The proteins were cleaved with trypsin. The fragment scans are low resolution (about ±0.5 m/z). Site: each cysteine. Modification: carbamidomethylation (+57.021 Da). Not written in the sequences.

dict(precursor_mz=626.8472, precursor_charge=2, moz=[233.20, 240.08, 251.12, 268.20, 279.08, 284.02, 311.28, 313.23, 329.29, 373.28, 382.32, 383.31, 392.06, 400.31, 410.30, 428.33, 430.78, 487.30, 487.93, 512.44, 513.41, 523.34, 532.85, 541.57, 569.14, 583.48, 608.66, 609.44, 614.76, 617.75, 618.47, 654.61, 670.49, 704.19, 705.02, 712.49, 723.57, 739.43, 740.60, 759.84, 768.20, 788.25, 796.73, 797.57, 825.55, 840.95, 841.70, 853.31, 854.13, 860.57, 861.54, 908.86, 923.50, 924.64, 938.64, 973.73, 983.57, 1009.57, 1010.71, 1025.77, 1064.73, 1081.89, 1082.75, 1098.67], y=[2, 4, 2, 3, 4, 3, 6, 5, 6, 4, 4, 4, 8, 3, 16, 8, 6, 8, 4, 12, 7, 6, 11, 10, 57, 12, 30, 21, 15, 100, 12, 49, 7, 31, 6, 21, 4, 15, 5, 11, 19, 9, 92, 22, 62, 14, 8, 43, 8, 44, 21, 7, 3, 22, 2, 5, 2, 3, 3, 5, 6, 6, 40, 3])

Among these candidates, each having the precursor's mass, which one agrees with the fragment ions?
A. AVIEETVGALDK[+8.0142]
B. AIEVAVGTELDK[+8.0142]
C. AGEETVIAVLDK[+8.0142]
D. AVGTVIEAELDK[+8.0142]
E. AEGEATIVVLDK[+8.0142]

D. A count of matched b and y ions gives 7 for A, 7 for B, 4 for C, 15 for D and 3 for E.

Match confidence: firm
Explained peaks:
512.44 → y4
583.48 → y5
712.49 → y6
825.55 → y7
924.64 → y8
1025.77 → y9
1082.75 → y10
329.29 → b4
428.33 → b5
541.57 → b6
670.49 → b7
983.57 → b10
1098.67 → b11
1064.73 → y10-H2O
311.28 → b4-H2O
410.30 → b5-H2O
723.57 → b8-H2O
400.31 → a5
617.75 → precursor-H2O++